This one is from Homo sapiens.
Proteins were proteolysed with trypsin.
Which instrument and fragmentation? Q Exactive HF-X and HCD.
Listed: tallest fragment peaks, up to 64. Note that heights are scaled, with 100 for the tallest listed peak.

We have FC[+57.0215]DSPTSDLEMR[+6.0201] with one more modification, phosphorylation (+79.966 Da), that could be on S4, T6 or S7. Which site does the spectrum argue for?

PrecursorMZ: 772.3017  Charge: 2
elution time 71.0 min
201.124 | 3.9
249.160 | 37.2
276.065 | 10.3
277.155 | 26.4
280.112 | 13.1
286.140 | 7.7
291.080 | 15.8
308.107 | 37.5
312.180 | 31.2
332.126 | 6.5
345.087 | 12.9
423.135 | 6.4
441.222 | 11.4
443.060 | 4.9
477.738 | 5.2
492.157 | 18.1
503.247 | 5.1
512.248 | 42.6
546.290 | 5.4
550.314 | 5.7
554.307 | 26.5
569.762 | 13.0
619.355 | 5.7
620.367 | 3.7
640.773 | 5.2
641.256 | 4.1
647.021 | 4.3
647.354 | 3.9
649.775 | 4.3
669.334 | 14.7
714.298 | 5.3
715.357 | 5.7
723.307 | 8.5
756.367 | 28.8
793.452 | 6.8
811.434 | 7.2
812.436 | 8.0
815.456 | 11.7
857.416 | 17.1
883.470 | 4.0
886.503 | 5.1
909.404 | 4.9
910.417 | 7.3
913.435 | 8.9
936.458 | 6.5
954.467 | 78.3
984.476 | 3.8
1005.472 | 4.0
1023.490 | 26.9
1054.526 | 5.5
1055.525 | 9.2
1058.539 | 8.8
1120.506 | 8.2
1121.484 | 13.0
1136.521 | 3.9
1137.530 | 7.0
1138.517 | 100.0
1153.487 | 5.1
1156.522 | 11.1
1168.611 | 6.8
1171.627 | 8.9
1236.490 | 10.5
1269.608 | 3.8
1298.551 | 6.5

Judged by y8^2 at 477.738, y7 at 857.416 and y8 at 954.467, the fit is to S4 and not to T6. The ions y6 at 756.367, y7 at 857.416 and y8 at 954.467 fit S4 and not S7. Modification site S4, peptide FC[+57.0215]DS[+79.9663]PTSDLEMR[+6.0201].

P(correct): 0.99
Peak identities: 1138.517 (y10-H3PO4); 954.467 (y8); 512.248 (y9-H3PO4^2); 308.107 (b2); 312.180 (y2); 756.367 (y6); 1023.490 (y9-H3PO4); 554.307 (y4); 492.157 (b4-H3PO4); 857.416 (y7); 669.334 (y5); 280.112 (a2); 569.762 (y10-H3PO4^2); 441.222 (y3); 1236.490 (y10); 276.065 (C[+57.0215]D internal); 723.307 (parent-H3PO4^2); 286.140 (PTS internal); 1298.551 (y11-H3PO4); 936.458 (y8-H2O); 423.135 (b3); 477.738 (y8^2); 649.775 (y11-H3PO4^2)